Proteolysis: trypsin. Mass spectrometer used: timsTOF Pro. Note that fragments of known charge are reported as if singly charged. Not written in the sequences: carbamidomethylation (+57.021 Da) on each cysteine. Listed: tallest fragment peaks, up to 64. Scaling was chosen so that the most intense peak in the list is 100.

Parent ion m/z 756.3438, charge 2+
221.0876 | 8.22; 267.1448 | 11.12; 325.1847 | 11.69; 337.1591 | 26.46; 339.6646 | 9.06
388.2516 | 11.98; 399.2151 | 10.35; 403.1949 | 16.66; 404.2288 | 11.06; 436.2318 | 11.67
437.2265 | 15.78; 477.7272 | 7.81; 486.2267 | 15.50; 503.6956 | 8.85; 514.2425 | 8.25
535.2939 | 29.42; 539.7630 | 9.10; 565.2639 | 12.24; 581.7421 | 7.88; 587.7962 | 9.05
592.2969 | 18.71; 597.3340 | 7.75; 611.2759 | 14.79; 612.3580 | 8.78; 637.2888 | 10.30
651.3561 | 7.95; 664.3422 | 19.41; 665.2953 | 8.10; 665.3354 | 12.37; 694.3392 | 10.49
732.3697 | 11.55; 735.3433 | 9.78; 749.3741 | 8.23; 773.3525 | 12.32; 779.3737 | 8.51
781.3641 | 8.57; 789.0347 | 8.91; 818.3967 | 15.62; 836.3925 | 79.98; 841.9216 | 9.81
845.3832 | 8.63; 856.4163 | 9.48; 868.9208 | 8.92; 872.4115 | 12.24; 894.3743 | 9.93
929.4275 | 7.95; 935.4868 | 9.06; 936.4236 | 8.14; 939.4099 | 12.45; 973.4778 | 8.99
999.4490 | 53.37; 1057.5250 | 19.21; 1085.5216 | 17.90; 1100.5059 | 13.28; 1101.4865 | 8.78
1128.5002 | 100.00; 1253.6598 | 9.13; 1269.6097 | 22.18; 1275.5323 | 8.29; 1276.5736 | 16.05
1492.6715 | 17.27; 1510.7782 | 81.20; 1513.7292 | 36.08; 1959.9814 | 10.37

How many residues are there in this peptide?
Number of residues: 13.

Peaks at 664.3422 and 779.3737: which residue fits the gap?
The residue mass of aspartate (D) is 115.0269, which matches the gap of 115.0315.

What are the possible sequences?
AHQVVEDGYEFFA (very high, 99%)

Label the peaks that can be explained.
1128.5002 -> b10, 836.3925 -> b8, 999.4490 -> b9, 535.2939 -> b5, 337.1591 -> b3, 664.3422 -> b6, 1100.5059 -> a10, 436.2318 -> b4, 779.3737 -> b7

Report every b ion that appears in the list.
b3, b4, b5, b6, b7, b8, b9 and b10.

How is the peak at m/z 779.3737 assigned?
The peak at m/z 779.3737 is assigned to b7, which represents the first 7 residues (AHQVVED), charge 1+.

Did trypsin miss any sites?
No, none.